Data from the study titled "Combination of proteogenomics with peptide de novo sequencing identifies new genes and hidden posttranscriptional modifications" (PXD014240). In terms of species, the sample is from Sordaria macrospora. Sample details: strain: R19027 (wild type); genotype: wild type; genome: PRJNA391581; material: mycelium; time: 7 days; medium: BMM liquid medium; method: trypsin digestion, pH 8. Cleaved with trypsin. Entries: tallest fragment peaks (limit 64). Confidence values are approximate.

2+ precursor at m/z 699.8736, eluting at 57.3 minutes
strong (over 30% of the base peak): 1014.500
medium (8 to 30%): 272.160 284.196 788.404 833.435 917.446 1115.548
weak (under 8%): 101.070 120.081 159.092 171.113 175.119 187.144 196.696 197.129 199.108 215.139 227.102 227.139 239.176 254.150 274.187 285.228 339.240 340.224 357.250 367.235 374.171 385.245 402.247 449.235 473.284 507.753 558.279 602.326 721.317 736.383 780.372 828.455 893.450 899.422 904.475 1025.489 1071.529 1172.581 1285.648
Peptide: LGLTPEWEAQVR
Confidence: confident
Not ruled out: none
PTMs: none | Calculated mass: 1397.7303 Da | Matched intensity: 81% | Backbone bonds with an ion: 11 of 11 | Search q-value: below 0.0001 | Organism: Sordaria macrospora | Precursor neutral mass: 1397.733 Da
Ion assignments:
175.119 y1
274.187 y2
402.247 y3
473.284 y4
602.326 y5
788.404 y6
917.446 y7
1014.500 y8
507.753 y8(2+)
1115.548 y9
558.279 y9(2+)
1285.648 y11
171.113 b2
284.196 b3
385.245 b4
367.235 b4-H2O
357.250 a4
187.144 internal-LT-CO
197.129 internal-LT-H2O
199.108 internal-TP
215.139 internal-LT
227.102 internal-PE
254.150 internal-GLT-H2O
272.160 internal-GLT
101.070 imm(Q)
159.092 imm(W)